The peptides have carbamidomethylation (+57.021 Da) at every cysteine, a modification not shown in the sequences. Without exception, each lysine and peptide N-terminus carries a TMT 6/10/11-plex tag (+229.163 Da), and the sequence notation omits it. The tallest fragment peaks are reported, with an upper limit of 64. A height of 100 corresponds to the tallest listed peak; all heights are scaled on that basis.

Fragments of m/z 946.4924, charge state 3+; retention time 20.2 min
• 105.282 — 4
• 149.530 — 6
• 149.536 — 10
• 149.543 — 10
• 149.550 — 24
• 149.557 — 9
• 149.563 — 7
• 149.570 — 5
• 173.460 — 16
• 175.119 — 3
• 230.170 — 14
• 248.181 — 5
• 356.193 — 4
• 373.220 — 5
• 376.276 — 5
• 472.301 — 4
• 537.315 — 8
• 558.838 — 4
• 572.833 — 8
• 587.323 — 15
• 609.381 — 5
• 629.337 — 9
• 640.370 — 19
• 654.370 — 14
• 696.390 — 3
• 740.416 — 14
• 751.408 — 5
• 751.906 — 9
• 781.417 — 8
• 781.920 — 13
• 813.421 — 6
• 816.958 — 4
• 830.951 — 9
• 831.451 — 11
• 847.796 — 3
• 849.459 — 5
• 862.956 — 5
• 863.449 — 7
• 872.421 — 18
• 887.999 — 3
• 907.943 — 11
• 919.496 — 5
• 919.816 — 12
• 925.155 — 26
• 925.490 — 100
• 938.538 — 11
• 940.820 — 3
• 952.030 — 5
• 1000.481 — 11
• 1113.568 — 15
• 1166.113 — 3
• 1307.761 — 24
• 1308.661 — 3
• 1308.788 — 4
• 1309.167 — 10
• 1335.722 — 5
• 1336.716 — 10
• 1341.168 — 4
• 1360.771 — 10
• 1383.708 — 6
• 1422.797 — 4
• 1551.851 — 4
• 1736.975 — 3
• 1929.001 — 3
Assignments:
175.119  y1
230.170  whole tag
356.193  y3-NH3
373.220  y3
537.315  b5 2+
572.833  b6 2+
587.323  b3
629.337  y6
654.370  b7 2+
813.421  b10 2+
862.956  b11 2+
872.421  y9
919.496  b12 2+
925.155  precursor-CH4SO 3+
940.820  precursor-NH3 3+
1000.481  y10
1113.568  y11
1308.661  y13-H2O
1383.708  y14
Best candidate: EEVKEAYM(ox)GNVLQGGEGQAPTR
Assignment confidence: 99%
Modifications: oxidation on M8; Molecular formula: C115[13C]8H199N31[15N]2O41S; Calculated monoisotopic mass: 2836.4431 Da; Mass error: +4.3 ppm; Measured neutral mass: 2836.455 Da

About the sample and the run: Source species: Homo sapiens. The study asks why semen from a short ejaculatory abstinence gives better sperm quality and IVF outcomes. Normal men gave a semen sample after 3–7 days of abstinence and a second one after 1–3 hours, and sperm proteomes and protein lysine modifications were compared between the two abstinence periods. Recorded for this sample: material: sperm from semen; clinical group: normal. The protease used was trypsin. MS instrument: Orbitrap Fusion | fragmentation: HCD.